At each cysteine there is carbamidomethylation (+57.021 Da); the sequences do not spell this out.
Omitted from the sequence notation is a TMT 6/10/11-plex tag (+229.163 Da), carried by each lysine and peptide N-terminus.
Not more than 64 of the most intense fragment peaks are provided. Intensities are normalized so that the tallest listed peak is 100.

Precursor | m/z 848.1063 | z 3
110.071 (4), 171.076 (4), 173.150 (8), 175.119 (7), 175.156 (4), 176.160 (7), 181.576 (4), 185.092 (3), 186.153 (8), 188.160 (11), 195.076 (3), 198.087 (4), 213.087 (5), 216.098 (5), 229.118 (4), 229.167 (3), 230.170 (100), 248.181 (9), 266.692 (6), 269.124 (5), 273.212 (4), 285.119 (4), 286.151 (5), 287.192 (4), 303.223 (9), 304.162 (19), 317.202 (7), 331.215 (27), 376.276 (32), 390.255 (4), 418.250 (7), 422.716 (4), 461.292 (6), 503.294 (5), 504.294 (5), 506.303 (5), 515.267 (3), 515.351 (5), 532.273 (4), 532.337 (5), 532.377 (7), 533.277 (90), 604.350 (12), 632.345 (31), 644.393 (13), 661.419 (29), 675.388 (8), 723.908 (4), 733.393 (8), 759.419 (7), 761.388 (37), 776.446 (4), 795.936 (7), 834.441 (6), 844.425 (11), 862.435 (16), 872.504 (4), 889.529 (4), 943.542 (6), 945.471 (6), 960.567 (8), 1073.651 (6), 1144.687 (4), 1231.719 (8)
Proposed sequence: TSDVETM[Oxidation]SSQSALALDERK
Chance of being right: 99%
Modifications: oxidation on M7
Error: -1.1 ppm
Share of listed intensity explained: 76%
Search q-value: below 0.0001
Protein match: Microtubule-associated protein 1B (Map1b, P14873)
Neutral mass: 2541.297 Da
Order taken from the database: M7-S8, S9-Q10
Fragment annotation:
110.071 4 ?
171.076 4 ?
173.150 8 ?
175.119 7 ?
175.156 4 ?
176.160 7 ?
181.576 4 ?
185.092 3 ?
186.153 8 ?
188.160 11 ?
195.076 3 ?
198.087 4 internal SQ-H2O
213.087 5 ?
216.098 5 internal SQ
229.118 4 internal VE
229.167 3 ?
230.170 100 intact tag
248.181 9 ?
266.692 6 y2(2+)
269.124 5 ?
273.212 4 ?
285.119 4 ?
286.151 5 internal ER
287.192 4 ?
303.223 9 a1
304.162 19 ?
317.202 7 ?
331.215 27 b1
376.276 32 y1
390.255 4 a2
418.250 7 b2
422.716 4 ?
461.292 6 ?
503.294 5 ?
504.294 5 ?
506.303 5 ?
515.267 3 b3-H2O
515.351 5 y2-NH3
532.273 4 ?
532.337 5 ?
532.377 7 y2
533.277 90 b3
604.350 12 a4
632.345 31 b4
644.393 13 y3-NH3
661.419 29 y3
675.388 8 ?
723.908 4 y11(2+)
733.393 8 a5
759.419 7 y4-NH3
761.388 37 b5
776.446 4 y4
795.936 7 ?
834.441 6 a6
844.425 11 b6-H2O
862.435 16 b6
872.504 4 y5-NH3
889.529 4 y5
943.542 6 y6-NH3
945.471 6 b7-CH4SO
960.567 8 y6
1073.651 6 y7
1144.687 4 y8
1231.719 8 y9

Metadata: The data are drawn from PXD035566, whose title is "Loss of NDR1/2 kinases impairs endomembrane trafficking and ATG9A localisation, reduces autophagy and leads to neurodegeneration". The sample was prepared from Mus musculus. Sample conditions: strain: C57BL/6J background; material: hippocampus; time: postnatal day 20; extract: total proteome (phospho-enrichment flow-through), high-pH reversed-phase fraction; tmt mix: 5 control and 5 Ndr1/2 double knockout hippocampi; fraction: high-pH fraction 4. The digestion used trypsin. Instrument: Orbitrap Eclipse, HCD.